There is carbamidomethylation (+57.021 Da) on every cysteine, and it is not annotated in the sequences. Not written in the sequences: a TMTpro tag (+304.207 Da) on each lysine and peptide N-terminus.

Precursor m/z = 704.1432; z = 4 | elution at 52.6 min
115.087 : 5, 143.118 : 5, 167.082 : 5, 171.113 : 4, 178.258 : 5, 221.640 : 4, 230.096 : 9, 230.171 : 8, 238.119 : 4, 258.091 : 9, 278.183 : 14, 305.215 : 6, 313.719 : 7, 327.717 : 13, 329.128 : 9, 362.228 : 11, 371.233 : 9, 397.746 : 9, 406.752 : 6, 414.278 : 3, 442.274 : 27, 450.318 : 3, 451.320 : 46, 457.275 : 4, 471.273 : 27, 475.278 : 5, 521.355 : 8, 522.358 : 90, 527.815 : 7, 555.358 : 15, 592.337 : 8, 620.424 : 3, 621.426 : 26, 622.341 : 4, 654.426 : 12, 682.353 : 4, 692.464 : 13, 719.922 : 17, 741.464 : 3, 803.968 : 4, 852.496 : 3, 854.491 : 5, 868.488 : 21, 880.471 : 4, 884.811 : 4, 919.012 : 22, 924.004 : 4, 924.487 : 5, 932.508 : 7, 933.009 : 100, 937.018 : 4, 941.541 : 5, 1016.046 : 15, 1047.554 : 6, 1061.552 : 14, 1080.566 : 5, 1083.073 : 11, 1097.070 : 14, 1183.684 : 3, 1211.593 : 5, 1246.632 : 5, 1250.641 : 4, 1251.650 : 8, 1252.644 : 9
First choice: HLVSAELEVRPAEEPCAVAK
Assignment confidence: near certain
Chemical formula: C111[13C]14H207N29[15N]4O37S; Theoretical neutral mass: 2812.5402 Da; Precursor error: +1.2 ppm; Explained intensity: 78%; Bonds covered: 17 of 19; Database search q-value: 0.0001; Organism: Mus musculus; Observed mass: 2812.544 Da; Order taken from the database: V9-R10, P11-A12
Fragment annotation: 143.118 [internal AV-CO], 171.113 [internal AV], 221.640 [b1^2+], 230.096 [internal PC-CO], 258.091 [internal PC], 278.183 [b2^2+], 305.215 [cleaved tag], 327.717 [b3^2+], 329.128 [internal PCA], 362.228 [b4-H2O^2+], 371.233 [b4^2+], 397.746 [b5-H2O^2+], 406.752 [b5^2+], 414.278 [a1], 442.274 [b1], 451.320 [y1], 471.273 [b6^2+], 475.278 [y6^2+], 522.358 [y2], 527.815 [b7^2+], 555.358 [b2], 592.337 [b8^2+], 621.426 [y3], 622.341 [b14^3+], 654.426 [b3], 692.464 [y4], 719.922 [b10^2+], 741.464 [b4], 803.968 [b12^2+], 852.496 [y5], 868.488 [b13^2+], 880.471 [y13^2+], 924.004 [b14-H2O^2+], 933.009 [b14^2+], 937.018 [y14^2+], 941.541 [b6], 1061.552 [b16^2+], 1080.566 [y17^2+], 1097.070 [b17^2+]

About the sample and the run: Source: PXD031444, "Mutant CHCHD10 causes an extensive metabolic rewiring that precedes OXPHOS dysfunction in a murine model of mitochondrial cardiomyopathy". The origin of the sample is Mus musculus. Conditions of this sample: material: heart. Digestion enzyme: trypsin. Acquisition details: instrument Orbitrap Fusion Lumos, fragmentation HCD.